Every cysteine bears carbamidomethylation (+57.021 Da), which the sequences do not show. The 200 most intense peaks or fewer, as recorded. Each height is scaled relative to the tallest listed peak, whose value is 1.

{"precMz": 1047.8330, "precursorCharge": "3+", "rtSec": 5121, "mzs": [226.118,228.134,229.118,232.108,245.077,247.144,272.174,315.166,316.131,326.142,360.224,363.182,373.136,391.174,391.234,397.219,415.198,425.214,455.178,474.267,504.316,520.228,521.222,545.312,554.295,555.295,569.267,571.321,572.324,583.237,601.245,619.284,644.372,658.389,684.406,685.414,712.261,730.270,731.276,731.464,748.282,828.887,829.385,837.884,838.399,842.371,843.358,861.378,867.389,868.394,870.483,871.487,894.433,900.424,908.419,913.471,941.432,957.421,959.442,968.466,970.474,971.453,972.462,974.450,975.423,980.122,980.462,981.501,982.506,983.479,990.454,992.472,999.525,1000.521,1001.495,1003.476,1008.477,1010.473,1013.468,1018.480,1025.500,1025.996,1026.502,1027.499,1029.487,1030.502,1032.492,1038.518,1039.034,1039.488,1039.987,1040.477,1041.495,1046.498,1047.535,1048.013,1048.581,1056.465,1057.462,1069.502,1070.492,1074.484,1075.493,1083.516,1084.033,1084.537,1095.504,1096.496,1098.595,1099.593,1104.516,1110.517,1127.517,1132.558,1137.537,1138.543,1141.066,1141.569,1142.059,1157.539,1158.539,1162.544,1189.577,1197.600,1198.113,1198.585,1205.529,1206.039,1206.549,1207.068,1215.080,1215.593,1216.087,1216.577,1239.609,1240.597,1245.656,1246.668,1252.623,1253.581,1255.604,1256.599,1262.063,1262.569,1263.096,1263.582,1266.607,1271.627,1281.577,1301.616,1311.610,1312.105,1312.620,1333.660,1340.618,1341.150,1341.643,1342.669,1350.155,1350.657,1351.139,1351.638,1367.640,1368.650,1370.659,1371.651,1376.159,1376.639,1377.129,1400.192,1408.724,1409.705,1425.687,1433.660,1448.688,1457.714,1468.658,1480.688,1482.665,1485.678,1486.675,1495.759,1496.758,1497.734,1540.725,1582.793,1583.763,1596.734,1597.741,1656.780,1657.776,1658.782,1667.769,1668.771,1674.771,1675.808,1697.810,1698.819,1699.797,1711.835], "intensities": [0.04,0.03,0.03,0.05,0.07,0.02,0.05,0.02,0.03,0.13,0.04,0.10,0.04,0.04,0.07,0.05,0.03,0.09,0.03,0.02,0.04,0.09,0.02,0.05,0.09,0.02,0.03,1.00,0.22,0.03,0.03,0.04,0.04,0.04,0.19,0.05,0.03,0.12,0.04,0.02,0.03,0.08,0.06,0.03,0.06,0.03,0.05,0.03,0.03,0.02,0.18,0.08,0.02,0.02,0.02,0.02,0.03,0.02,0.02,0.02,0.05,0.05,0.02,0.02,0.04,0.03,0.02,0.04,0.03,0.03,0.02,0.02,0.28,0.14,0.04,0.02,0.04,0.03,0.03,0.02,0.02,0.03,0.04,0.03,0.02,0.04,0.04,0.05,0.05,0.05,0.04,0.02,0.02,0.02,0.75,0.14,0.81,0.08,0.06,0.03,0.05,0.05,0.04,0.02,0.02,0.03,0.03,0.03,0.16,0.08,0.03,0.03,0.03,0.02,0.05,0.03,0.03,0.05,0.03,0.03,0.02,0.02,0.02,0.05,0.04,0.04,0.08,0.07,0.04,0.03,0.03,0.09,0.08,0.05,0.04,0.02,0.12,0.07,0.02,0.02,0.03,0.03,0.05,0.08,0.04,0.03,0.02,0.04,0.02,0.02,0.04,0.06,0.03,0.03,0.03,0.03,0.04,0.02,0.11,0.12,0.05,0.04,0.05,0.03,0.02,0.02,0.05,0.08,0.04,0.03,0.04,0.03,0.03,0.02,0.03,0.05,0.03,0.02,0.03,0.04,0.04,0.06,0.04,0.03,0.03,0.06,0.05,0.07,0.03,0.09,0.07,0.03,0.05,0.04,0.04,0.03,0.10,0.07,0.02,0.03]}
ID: EVDEQM(ox)LNVQNKN(deam)SSYFVEWIPNNVK [fairly confident]; EVDEQM(ox)LNVQN(deam)KNSSYFVEWIPNNVK [doubtful]
PTMs: oxidation on M6 and deamidation on N13; Molecular formula: C138H209N35O47S; Calculated monoisotopic mass: 3140.4761 Da; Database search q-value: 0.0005; Measured neutral mass: 3140.477 Da; Stretches of unproven order: E1-V2, D3-Q5, N24-K26
Annotation (first sequence): 360.224 y(3), 474.267 y(4), 571.321 y(5), 684.406 y(6), 870.483 y(7), 999.525 y(8), 1098.595 y(9), 1245.656 y(10), 1408.724 y(11), 1495.759 y(12), 1582.793 y(13), 1697.810 y(14), 913.471 y(15)++, 970.474 y(16)++, 1084.033 y(18)++, 1141.066 y(19)++, 1197.600 y(20)++, 229.118 b(2), 601.245 b(5), 748.282 b(6), 1074.484 b(9), 867.389 b(15)++, 554.295 y(5)-NH3, 1025.500 y(17)-H2O++, 1132.558 y(19)-NH3++, 1497.734 y(25)-H2O++, 455.178 b(4)-H2O, 583.237 b(5)-H2O, 730.270 b(6)-H2O, 843.358 b(7)-H2O, 1010.473 b(9)-CH4SO, 1056.465 b(9)-H2O, 1138.543 b(10)-CH4SO, 1026.502 precursor-CH4SO+++, 228.134 int(LN), 245.077 int(DE), 247.144 int(FV), 316.131 int(EW), 373.136 int(DEQ), 415.198 int(VEW), 425.214 int(PNNV), 555.295 y(5)-NH3 M+1, 572.324 y(5) M+1, 685.414 y(6) M+1, 731.276 b(6)-H2O M+1, 871.487 y(7) M+1, 1000.521 y(8) M+1, 1025.996 y(17)-H2O++ M+1, 1057.462 b(9)-H2O M+1, 1075.493 b(9) M+1, 1084.537 y(18)++ M+1, 1099.593 y(9) M+1, 1141.569 y(19)++ M+1, 1246.668 y(10) M+1, 1496.758 y(12) M+1, 1698.819 y(14) M+1

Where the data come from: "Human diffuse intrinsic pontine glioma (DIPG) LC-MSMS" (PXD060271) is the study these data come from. Organism: Homo sapiens. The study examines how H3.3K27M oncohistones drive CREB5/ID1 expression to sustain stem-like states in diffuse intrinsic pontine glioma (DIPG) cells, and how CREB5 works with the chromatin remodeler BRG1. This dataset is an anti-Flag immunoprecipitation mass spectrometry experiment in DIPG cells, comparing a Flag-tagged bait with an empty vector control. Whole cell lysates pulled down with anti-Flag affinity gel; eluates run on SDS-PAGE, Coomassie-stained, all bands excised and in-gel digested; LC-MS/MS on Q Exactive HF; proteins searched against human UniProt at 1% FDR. Proteolysis: trypsin. Spectra were acquired by HCD fragmentation; the instrument was Q Exactive HF.